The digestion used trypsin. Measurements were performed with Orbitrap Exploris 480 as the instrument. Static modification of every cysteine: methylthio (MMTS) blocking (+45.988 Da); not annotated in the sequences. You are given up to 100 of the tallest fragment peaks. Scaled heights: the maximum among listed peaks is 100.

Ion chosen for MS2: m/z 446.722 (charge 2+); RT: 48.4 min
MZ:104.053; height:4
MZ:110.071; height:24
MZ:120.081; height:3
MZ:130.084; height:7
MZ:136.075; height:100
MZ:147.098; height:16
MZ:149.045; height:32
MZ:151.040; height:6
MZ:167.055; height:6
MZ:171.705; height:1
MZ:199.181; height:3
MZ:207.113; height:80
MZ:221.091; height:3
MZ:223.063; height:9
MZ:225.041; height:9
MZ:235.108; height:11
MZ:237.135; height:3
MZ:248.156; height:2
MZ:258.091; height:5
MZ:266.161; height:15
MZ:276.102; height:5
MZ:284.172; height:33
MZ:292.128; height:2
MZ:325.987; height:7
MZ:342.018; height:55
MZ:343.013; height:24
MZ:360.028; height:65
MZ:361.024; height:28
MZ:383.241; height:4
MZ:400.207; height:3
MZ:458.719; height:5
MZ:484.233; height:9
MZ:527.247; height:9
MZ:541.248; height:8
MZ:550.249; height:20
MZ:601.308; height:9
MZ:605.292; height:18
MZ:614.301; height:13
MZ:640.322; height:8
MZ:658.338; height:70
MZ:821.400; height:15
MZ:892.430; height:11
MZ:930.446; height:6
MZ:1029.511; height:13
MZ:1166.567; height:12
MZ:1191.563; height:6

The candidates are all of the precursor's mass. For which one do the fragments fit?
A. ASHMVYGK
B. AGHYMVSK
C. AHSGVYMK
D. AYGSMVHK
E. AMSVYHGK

Option D: AYGSMVHK. In terms of matched b and y ions, the counts are 1 for A, 1 for B, 1 for C, 7 for D and 1 for E.

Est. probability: 0.98
Fragment annotation: 136.075 (immonium Y), 207.113 (a2), 658.338 (y6), 284.172 (y2), 110.071 (immonium H), 821.400 (y7), 266.161 (y2-H2O), 892.430 (prec), 235.108 (b2), 601.308 (y5), 640.322 (y6-H2O), 276.102 (internal GSM), 258.091 (internal GSM-H2O), 383.241 (y3), 104.053 (immonium M), 237.135 (internal VH), 221.091 (internal YG), 292.128 (b3)